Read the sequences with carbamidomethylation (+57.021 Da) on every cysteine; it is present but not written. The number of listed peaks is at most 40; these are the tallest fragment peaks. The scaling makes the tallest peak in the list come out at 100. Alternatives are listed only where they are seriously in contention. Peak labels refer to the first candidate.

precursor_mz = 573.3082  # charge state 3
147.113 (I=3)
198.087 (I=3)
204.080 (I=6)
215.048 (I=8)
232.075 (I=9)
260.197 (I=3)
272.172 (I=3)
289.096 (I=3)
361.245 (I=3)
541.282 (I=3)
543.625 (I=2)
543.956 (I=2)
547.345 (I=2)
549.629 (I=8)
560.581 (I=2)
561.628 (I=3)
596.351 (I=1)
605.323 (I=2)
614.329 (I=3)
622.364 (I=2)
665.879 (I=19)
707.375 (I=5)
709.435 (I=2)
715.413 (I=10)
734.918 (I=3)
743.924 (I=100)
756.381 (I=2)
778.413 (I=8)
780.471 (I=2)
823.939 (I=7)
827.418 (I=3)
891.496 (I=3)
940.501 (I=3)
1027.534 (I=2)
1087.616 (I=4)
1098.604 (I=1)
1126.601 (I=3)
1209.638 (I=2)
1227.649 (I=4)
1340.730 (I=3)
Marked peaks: 147.113 y1+ +K, 260.197 y2+ +I, 361.245 y3+ +T, 547.345 y5+ +SV, 707.375 y6+ +C, 778.413 y7+ +A, 891.496 y8+ +I, 1087.616 y10+ +PV, 622.364 y11++ +R, 665.879 y12++ +S, 715.413 y13++ +V, 743.924 y14++ +G, 823.939 y15++ +C, 549.629 y15+++, 232.075 b2+ +AC, 289.096 b3+ +G, 827.418 b8+, 940.501 b9+ +I, 734.918 y14-H2O++, 204.080 a2+, 541.282 internal-PVIAC
Leading candidate: ACGVSRPVIACSVTIK, near certain, 99%
Modifications: only the fixed ones | Elemental formula: C72H128N22O22S2 | Share of listed intensity explained: 80% | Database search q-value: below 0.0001 | Source protein: NHP2-like protein 1 (SNU13, P55769) | Protein positions: 92-107

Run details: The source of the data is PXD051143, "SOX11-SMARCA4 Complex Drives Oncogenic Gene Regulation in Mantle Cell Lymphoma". The origin of the sample is Homo sapiens. Experimental condition: strain: JVM2; material: nuclear protein extract; genotype: BioID2-SOX11 fusion; treatment: doxycycline 0.1 ug/mL and biotin 50 uM; time: 24 h; extract: streptavidin pull-down of biotinylated proteins. Cleaved with trypsin. How were the spectra acquired? On Orbitrap Fusion Lumos, using HCD.